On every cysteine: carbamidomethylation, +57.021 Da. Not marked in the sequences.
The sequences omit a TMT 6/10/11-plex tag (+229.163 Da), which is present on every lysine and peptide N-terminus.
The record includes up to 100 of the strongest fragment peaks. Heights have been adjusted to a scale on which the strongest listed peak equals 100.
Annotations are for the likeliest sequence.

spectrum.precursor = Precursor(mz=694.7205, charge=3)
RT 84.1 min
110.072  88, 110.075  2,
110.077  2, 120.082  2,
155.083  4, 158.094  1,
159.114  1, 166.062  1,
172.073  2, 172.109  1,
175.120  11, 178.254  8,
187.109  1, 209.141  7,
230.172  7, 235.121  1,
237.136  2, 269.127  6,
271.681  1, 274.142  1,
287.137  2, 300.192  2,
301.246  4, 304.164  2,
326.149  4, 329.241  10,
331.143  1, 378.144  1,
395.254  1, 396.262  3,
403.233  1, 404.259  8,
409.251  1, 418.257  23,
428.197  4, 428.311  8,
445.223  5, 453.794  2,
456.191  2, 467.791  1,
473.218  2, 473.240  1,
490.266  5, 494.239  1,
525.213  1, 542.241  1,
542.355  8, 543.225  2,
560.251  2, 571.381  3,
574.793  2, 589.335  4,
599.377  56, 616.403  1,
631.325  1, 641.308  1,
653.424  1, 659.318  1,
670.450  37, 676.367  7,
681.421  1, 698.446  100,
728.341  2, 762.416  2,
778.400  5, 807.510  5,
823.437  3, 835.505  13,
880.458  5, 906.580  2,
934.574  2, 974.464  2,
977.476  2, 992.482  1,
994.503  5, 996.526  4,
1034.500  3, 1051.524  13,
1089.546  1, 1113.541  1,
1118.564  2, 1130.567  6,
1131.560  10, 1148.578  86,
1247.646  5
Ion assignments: 698.446 = b5, 110.072 = immonium H, 1148.578 = y11, 599.377 = b4, 670.450 = a5, 418.257 = b6^2, 1051.524 = y10, 835.505 = b6, 175.120 = y1, 1131.560 = y11-NH3, 329.241 = b1, 542.355 = b3, 428.311 = b2, 209.141 = internal VH-CO, 230.172 = whole tag, 676.367 = y6, 1130.567 = y11-H2O, 269.127 = internal PGN, 807.510 = a6, 880.458 = y8, 994.503 = y9, 490.266 = y4, 1247.646 = y12, 589.335 = y5, 301.246 = a1, 326.149 = internal PGNG, 155.083 = internal PG, 1034.500 = y10-NH3, 571.381 = a4, 823.437 = y7, 574.793 = y11^2, 287.137 = y2-NH3, 237.136 = internal VH, 934.574 = b7, 304.164 = y2, 977.476 = y9-NH3, 560.251 = internal PGNGFS, 120.082 = immonium F, 473.218 = internal PGNGF, 906.580 = a7, 172.073 = internal NG, 681.421 = b5-NH3, 403.233 = y3, 467.791 = b7^2, 274.142 = internal SVS, 158.094 = y1-NH3, 159.114 = internal SV-CO, 409.251 = b6-H2O^2, 187.109 = internal SV, 473.240 = y4-NH3
Candidate: VVNGVHVPGNGFSVSVER
How sure: confident, 99%
Mods: only the fixed ones
Formula: C89[13C]4H149N26[15N]O27
Calculated monoisotopic mass: 2081.1221 Da
Precursor error: +8.4 ppm
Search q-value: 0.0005
Source protein: Propeptide PepSY amd peptidase M4 (Dhaf_1316, B8G254)
Position in protein: 465-482
Taxon: Desulfitobacterium hafniense
Observed mass: 2081.140 Da
Residues whose order the peaks leave open: none

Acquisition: Sampled organism(s): Desulfitobacterium hafniense DCB-2. Conditions of this sample: strain: DCB-2; material: cells; extract: OFF-Gel peptide fraction; fraction: 09. Digestion: trypsin. Instrument: Orbitrap Fusion Lumos (fragmentation by HCD).